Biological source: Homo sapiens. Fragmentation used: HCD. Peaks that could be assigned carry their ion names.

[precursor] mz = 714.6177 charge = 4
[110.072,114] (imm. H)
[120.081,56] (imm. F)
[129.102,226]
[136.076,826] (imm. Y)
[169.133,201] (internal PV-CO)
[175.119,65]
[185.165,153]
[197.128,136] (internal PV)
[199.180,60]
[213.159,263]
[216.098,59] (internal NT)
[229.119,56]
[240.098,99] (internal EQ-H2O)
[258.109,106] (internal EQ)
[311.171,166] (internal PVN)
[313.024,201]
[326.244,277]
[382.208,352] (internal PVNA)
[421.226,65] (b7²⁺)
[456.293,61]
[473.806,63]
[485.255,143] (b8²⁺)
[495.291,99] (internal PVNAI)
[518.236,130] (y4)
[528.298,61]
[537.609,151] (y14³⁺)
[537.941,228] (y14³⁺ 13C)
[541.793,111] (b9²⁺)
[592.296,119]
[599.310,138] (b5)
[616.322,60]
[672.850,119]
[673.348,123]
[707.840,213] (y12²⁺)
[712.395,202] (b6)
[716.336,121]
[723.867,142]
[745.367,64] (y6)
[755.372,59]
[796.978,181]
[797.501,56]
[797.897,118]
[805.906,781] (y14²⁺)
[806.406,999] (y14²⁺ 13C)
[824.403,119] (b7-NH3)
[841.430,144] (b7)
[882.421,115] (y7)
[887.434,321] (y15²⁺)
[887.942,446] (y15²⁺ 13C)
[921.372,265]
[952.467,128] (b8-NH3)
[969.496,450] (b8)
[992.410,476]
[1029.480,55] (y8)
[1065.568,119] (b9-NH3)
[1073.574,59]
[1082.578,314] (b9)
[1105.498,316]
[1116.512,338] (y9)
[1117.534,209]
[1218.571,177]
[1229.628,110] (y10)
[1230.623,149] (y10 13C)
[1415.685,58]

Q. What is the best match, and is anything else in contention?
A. LKENNIEQIYPVNAISFHNIHNTF (prob. 99%)

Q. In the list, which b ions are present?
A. b5, b6, b7, b8 and b9.